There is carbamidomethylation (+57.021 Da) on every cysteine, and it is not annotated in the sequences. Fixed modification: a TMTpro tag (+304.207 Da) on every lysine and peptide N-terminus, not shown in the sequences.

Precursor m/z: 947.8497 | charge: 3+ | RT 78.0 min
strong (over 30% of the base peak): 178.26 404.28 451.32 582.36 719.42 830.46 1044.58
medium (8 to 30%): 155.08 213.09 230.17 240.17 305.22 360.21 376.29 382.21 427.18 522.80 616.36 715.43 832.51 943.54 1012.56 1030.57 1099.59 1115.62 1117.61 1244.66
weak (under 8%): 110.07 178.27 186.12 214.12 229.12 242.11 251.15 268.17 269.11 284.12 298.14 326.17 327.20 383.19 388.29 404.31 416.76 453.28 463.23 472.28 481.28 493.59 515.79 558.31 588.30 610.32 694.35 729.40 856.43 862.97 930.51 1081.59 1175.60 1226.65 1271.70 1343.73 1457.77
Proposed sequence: VPDVDISSPGINVEAPDIHMK
How sure: near certain, 99%
Modified residues: only the fixed ones; Elemental formula: C113[13C]14H207N27[15N]4O39S; Calculated monoisotopic mass: 2840.5239 Da; Bond coverage: 16 of 20; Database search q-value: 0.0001; Order taken from the database: P2-D3, P9-I11, P16-D17
Fragment matches:
110.07  imm H
155.08  int(PG)
186.12  int(NV-CO)
213.09  int(PD)
214.12  int(NV)
229.12  int(DI)
242.11  int(SPG)
251.15  int(IH)
268.17  int(PGI)
269.11  int(HM)
284.12  int(APD)
298.14  int(EAP)
305.22  whole tag
326.17  int(PDI)
327.20  int(INV)
360.21  y3++
376.29  a1
382.21  int(PGIN)
404.28  b1
416.76  y4++
427.18  int(PDVD)
451.32  y1
463.23  int(PDIH)
481.28  int(PGINV)
522.80  y6++
558.31  y7++
582.36  y2
610.32  int(PGINVE)
616.36  b3
715.43  b4
719.42  y3
830.46  b5
832.51  y4
862.97  y13++
943.54  b6
1012.56  b7-H2O
1030.57  b7
1044.58  y6
1099.59  b8-H2O
1115.62  y7
1117.61  b8
1226.65  y8-H2O
1244.66  y8
1343.73  y9
1457.77  y10

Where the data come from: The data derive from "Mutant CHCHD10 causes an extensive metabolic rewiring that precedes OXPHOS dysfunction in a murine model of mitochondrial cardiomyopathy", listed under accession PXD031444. In terms of species, the sample is from Mus musculus. Experimental condition: material: heart. The digest was prepared with trypsin. Tandem mass spectra were obtained on Orbitrap Fusion Lumos by means of HCD fragmentation.